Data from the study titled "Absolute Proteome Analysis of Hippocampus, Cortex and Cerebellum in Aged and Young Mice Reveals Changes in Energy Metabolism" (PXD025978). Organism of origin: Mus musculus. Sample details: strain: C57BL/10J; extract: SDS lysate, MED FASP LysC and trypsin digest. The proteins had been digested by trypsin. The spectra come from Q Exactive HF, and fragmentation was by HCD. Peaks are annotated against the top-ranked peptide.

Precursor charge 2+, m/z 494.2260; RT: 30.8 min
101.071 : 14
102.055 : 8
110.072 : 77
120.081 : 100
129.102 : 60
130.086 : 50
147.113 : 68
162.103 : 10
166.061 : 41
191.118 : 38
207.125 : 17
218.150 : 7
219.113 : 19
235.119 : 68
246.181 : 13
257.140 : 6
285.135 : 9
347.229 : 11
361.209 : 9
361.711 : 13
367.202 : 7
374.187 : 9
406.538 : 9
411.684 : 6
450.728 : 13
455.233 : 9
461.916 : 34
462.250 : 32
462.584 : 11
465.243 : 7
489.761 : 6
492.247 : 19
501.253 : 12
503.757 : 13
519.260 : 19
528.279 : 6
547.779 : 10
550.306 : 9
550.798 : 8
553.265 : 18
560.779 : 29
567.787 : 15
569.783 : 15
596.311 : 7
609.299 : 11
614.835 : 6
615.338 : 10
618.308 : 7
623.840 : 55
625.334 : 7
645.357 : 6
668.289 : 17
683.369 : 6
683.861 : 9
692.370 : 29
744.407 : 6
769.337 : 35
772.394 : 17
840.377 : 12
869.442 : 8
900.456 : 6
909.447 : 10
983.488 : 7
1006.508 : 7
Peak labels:
102.055,imm E
120.081,imm F
129.102,y1-18
130.086,y1-17
147.113,y1
191.118,a2
219.113,b2
367.202,y3
411.684,y8-18(2+)
553.265,y5
668.289,y6
769.337,y7
840.377,y8
Top hit: FATDGEGYK - very strong
Chemical formula: C44H62N10O16
Precursor error: +3.0 ppm
Bonds covered: 6 of 8
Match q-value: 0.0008
Protein match: Spectrin beta chain, non-erythrocytic 1 (Sptbn1, Q62261)
Residues the ladder does not order: G5-E6, G7-Y8